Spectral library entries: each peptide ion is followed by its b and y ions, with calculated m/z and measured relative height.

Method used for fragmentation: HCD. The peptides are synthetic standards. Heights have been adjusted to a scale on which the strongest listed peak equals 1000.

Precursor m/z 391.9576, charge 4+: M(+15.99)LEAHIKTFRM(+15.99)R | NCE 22
(435.568 1000) <y10^3>,
(473.263 709) <y11^3>,
(392.554 515) <y9^3>,
(427.737 246) <y6^2>,
(484.279 229) <y7^2>,
(368.875 116) <y8^3>,
(363.689 106) <y5^2>,
(323.188 90) <y7^3>,
(588.327 68) <y9^2>,
(552.808 65) <y8^2>,
(261.127 53) <b2>,
(299.636 25) <b5^2>,
(652.848 23) <y10^2>,
(598.265 19) <b5>,
(390.169 19) <b3>,
(175.119 13) <y1>,
(415.225 10) <b10^3>,
(313.166 10) <y4^2>

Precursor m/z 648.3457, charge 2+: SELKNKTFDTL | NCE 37
(217.082 1000) <b2>,
(233.150 285) <y2>,
(948.515 164) <b8>,
(838.430 163) <y7>,
(330.166 161) <b3>,
(966.525 156) <y8>,
(132.102 122) <y1>,
(572.304 106) <b5>,
(724.388 84) <y6>,
(532.275 82) <b9^2>,
(483.766 76) <y8^2>,
(474.761 73) <b8^2>,
(801.446 64) <b7>,
(1079.609 53) <y9>,
(700.399 53) <b6>,
(540.308 42) <y9^2>,
(1063.542 42) <b9>,
(401.227 30) <b7^2>,
(458.261 27) <b4>,
(582.798 24) <b10^2>,
(596.293 18) <y5>,
(348.177 16) <y3>,
(495.245 12) <y4>

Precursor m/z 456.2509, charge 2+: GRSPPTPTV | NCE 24
(596.315 1000) <b6>,
(316.187 513) <y3>,
(397.711 242) <b8^2>,
(347.188 109) <b7^2>,
(794.416 104) <b8>,
(398.215 87) <b4>,
(118.086 47) <y1>,
(219.134 28) <y2>,
(301.162 20) <b3>,
(298.661 19) <b6^2>,
(611.340 13) <y6>,
(214.130 12) <b2>,
(698.372 10) <y7>,
(417.234 9) <y4>,
(495.267 8) <b5>,
(248.137 6) <b5^2>,
(693.368 4) <b7>,
(514.287 3) <y5>

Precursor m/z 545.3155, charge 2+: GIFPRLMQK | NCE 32
(772.450 1000) <y6>,
(460.263 749) <y7^2>,
(919.518 576) <y7>,
(147.113 317) <y1>,
(171.113 288) <b2>,
(386.729 272) <y6^2>,
(815.460 262) <b7>,
(943.518 258) <b8>,
(275.171 67) <y2>,
(318.181 66) <b3>,
(684.419 52) <b6>,
(675.397 49) <y5>,
(571.335 41) <b5>,
(406.212 40) <y3>,
(516.805 35) <y8^2>,
(519.296 27) <y4>,
(472.263 8) <b8^2>

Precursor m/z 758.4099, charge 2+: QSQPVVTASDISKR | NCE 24
(1172.663 1000) <y11>,
(877.474 379) <y8>,
(586.835 372) <y11^2>,
(344.156 305) <b3>,
(976.542 198) <y9>,
(650.865 142) <y12^2>,
(639.346 66) <b6>,
(776.426 59) <y7>,
(740.394 55) <b7>,
(216.098 47) <b2>,
(540.278 41) <b5>

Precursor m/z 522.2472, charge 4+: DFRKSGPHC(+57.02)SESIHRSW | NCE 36
(585.289 1000) <y4>,
(293.148 461) <y4^2>,
(694.804 315) <b12^2>,
(448.230 302) <y3>,
(463.236 279) <b8^2>,
(651.288 242) <b11^2>,
(543.251 163) <b9^2>,
(586.767 161) <b10^2>,
(785.405 148) <y6>,
(698.373 130) <y5>,
(581.259 113) <y9^2>,
(649.788 100) <y10^2>,
(691.352 80) <b6>,
(205.097 71) <y1>,
(598.953 57) <b15^3>,
(751.346 56) <b13^2>,
(419.204 54) <b3>,
(627.964 53) <b16^3>,
(393.206 41) <y6^2>,
(349.690 40) <y5^2>,
(914.448 40) <y7>,
(501.244 38) <y8^2>,
(925.464 35) <b8>,
(292.129 34) <y2>,
(433.528 34) <y10^3>,
(263.103 22) <b2>,
(391.514 19) <b10^3>

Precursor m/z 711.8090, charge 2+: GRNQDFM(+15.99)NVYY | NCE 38
(571.258 1000) <b5>,
(718.327 564) <b6>,
(979.405 564) <b8>,
(345.145 417) <y2>,
(865.362 378) <b7>,
(182.081 275) <y1>,
(433.185 128) <b7^2>,
(1078.474 125) <b9>,
(359.667 114) <b6^2>,
(456.231 109) <b4>,
(328.173 78) <b3>,
(539.740 66) <b9^2>,
(444.213 63) <y3>,
(490.206 48) <b8^2>,
(214.130 42) <b2>,
(286.133 39) <b5^2>,
(683.298 36) <y10^2>,
(852.360 9) <y6>

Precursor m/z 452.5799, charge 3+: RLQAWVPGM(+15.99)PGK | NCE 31
(602.297 1000) <y6>,
(655.367 955) <b5>,
(469.288 683) <b4>,
(301.652 553) <y6^2>,
(301.187 465) <y3>,
(701.365 188) <y7>,
(754.436 183) <b6>,
(398.251 158) <b3>,
(328.187 148) <b5^2>,
(505.244 122) <y5>,
(147.113 73) <y1>,
(448.222 48) <y4>,
(270.192 39) <b2>,
(204.134 35) <y2>,
(199.629 21) <b3^2>,
(351.186 7) <y7^2>,
(235.148 7) <b4^2>,
(377.722 7) <b6^2>,
(224.615 4) <y4^2>

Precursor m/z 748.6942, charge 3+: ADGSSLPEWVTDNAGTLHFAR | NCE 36
(1202.591 1000) <y11>,
(801.437 503) <y7>,
(986.517 475) <y9>,
(1301.660 357) <y12>,
(530.283 349) <y4>,
(1101.544 323) <y10>,
(187.071 311) <b2>,
(872.474 286) <y8>,
(393.224 282) <y3>,
(175.119 219) <y1>,
(244.093 179) <b3>,
(643.367 150) <y5>,
(744.415 150) <y6>,
(246.156 142) <y2>,
(1487.739 139) <y13>,
(857.421 103) <y15^2>,
(331.125 86) <b4>,
(601.799 56) <y11^2>,
(651.333 46) <y12^2>,
(1713.834 45) <y15>,
(436.741 41) <y8^2>,
(418.157 40) <b5>,
(551.275 40) <y10^2>,
(493.762 39) <y9^2>,
(1616.782 29) <y14>

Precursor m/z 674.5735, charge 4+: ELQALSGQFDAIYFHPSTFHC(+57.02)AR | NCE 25
(711.822 1000) <y11^2>,
(934.930 906) <y15^2>,
(861.396 790) <y14^2>,
(768.364 528) <y12^2>,
(803.883 452) <y13^2>,
(714.327 401) <y18^3>,
(630.291 369) <y10^2>,
(666.309 347) <y16^3>,
(752.021 302) <y19^3>,
(975.447 270) <y8>,
(555.314 264) <b5>,
(488.227 241) <y8^2>,
(371.193 239) <b3>,
(442.230 236) <b4>,
(243.134 193) <b2>,
(1070.987 193) <y18^2>,
(556.756 191) <y9^2>,
(827.426 154) <b8>,
(642.346 146) <b6>,
(1027.470 130) <y17^2>,
(623.623 120) <y15^3>,
(775.701 109) <y20^3>,
(175.119 93) <y1>,
(1225.565 87) <b21^2>,
(512.579 84) <y12^3>,
(574.600 79) <y14^3>,
(536.258 70) <y13^3>,
(474.884 56) <y11^3>

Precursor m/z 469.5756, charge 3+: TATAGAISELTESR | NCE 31
(173.092 1000) <b2>,
(175.119 664) <y1>,
(821.400 508) <y7>,
(262.151 499) <y2>,
(605.325 293) <y5>,
(492.241 280) <y4>,
(402.198 216) <b5>,
(734.368 188) <y6>,
(473.235 119) <b6>,
(934.484 111) <y8>,
(391.194 81) <y3>,
(274.140 78) <b3>

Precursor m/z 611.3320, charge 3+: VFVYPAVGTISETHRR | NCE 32
(662.360 1000) <y12^2>,
(793.426 683) <y14^2>,
(743.892 569) <y13^2>,
(247.144 422) <b2>,
(866.960 145) <y15^2>,
(175.119 135) <y1>,
(346.213 102) <b3>,
(613.834 66) <y11^2>,
(578.315 51) <y10^2>,
(528.781 40) <y9^2>,
(785.401 37) <y6>,
(569.327 33) <y4>,
(500.270 32) <y8^2>,
(509.276 19) <b4>,
(1056.554 17) <y9>

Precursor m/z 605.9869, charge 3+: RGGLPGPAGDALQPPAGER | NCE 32
(626.326 1000) <y6>,
(313.666 335) <y6^2>,
(384.235 310) <b4>,
(949.485 235) <b11>,
(175.119 200) <y1>,
(754.384 194) <y7>,
(538.310 194) <b6>,
(529.273 191) <y5>,
(878.448 176) <b10>,
(439.728 111) <b10^2>,
(475.246 105) <b11^2>,
(1062.569 104) <b12>,
(265.140 86) <y5^2>,
(353.703 72) <b8^2>,
(763.421 71) <b9>,
(1190.628 63) <b13>,
(318.185 60) <b7^2>,
(181.095 58) <y3^2>,
(867.468 58) <y8>,
(531.788 43) <b12^2>,
(706.399 42) <b8>,
(801.915 40) <y17^2>,
(304.162 38) <y2>,
(382.214 36) <b9^2>,
(432.220 35) <y4>,
(668.336 31) <y14^2>,
(527.270 28) <y10^2>

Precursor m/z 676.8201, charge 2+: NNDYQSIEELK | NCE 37
(229.093 1000) <b2>,
(718.398 969) <y6>,
(260.197 944) <y2>,
(344.120 886) <b3>,
(518.282 811) <y4>,
(147.113 664) <y1>,
(389.239 417) <y3>,
(631.366 351) <y5>,
(1009.520 290) <y8>,
(846.457 275) <y7>,
(1124.547 156) <y9>,
(507.183 59) <b4>,
(1238.590 13) <y10>